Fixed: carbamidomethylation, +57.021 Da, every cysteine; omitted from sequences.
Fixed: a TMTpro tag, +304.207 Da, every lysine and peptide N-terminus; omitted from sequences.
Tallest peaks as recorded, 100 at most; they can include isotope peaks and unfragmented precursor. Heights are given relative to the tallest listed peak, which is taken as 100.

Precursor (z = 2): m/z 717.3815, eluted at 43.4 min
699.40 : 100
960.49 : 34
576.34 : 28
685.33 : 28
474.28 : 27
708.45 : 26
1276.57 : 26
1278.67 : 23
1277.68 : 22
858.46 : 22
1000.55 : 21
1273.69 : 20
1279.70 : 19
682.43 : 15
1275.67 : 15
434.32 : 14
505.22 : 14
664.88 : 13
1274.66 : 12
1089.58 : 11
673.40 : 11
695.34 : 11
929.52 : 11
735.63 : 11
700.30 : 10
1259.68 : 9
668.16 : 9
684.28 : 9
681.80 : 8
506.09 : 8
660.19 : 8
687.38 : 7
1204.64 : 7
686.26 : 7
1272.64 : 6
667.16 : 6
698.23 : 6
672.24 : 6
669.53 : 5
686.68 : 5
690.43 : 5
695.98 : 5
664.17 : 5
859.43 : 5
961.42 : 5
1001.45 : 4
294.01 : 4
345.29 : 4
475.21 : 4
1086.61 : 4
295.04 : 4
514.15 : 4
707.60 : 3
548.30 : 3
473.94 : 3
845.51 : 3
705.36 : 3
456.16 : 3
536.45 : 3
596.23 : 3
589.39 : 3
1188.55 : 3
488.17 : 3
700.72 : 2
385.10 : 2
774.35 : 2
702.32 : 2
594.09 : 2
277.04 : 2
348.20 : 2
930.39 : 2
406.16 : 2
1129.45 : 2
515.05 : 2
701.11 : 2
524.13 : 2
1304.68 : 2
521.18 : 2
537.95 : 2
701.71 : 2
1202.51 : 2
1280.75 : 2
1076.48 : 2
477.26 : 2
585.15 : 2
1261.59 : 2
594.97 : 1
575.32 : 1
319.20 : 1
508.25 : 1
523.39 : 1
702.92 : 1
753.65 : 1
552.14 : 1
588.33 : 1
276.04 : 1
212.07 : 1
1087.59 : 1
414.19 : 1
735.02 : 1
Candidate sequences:
1. EAAPTADEVAR (prob. 0.99)
Mods: only the fixed ones
Chemical formula: C54[13C]7H101N15[15N]2O22
Precursor mass error: +0.1 ppm
Share of listed intensity explained: 33%
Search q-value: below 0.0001
Organism: Streptomyces formicae
Stretches of unproven order: none
Peaks accounted for:
* 345.29 = y3+
* 434.32 = b1+
* 474.28 = y4+
* 475.21 = y4+ isotope
* 505.22 = b2+
* 548.30 = a3+
* 576.34 = b3+
* 589.39 = y5+
* 673.40 = b4+
* 708.45 = p-H2O++
* 774.35 = b5+
* 845.51 = b6+
* 858.46 = y8+
* 859.43 = y8+ isotope
* 929.52 = y9+
* 930.39 = y9+ isotope
* 960.49 = b7+
* 961.42 = b7+ isotope
* 1000.55 = y10+
* 1001.45 = y10+ isotope
* 1089.58 = b8+
* 1188.55 = b9+
* 1259.68 = b10+

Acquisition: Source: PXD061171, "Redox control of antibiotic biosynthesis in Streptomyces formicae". This one is from Streptomyces formicae. Enzymatic digestion was performed using trypsin. Acquired on Orbitrap Eclipse with CID. MS2 resolution: low (0.5 m/z tolerance).